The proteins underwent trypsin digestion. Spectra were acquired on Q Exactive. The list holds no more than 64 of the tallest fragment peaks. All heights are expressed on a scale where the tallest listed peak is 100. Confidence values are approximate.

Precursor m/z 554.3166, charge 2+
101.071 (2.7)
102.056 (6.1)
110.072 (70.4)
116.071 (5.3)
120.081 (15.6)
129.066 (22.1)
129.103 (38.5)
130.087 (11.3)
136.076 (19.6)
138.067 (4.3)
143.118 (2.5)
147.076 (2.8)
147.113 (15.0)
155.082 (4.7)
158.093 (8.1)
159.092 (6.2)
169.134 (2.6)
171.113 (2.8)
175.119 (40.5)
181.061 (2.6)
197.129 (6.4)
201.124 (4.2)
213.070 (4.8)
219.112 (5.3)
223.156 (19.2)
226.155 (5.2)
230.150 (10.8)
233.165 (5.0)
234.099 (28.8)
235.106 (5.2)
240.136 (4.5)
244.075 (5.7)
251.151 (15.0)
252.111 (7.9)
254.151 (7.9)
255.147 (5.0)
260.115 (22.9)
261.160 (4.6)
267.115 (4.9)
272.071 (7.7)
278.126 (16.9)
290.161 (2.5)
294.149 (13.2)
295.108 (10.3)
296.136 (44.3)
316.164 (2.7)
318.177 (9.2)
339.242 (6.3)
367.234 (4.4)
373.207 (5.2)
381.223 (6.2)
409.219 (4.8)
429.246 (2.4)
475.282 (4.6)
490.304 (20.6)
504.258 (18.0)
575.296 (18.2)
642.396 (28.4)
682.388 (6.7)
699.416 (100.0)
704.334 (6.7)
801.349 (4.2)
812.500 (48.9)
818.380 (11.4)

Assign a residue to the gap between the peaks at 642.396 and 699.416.
Difference 57.020, in line with glycine (G) (residue mass 57.021).

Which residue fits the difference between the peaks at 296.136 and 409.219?
The separation is 113.083, consistent with leucine or isoleucine (L/I) at residue mass 113.084.

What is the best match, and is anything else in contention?
  GTHLGPVISAR, very strong, 99%

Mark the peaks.
* 110.072 = imm. H
* 143.118 = int. LG-CO
* 155.082 = int. GP
* 158.093 = y1-NH3
* 169.134 = int. PV-CO
* 171.113 = int. LG
* 175.119 = y1
* 197.129 = int. PV
* 201.124 = int. IS
* 223.156 = int. HL-CO
* 251.151 = int. HL
* 254.151 = int. GPV
* 278.126 = b3-H2O
* 296.136 = b3
* 316.164 = y3-NH3
* 367.234 = int. LGPV
* 381.223 = a4
* 409.219 = b4
* 429.246 = y4-NH3
* 475.282 = y9++
* 642.396 = y6
* 682.388 = y7-NH3
* 699.416 = y7
* 812.500 = y8

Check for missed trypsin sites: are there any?
It has none.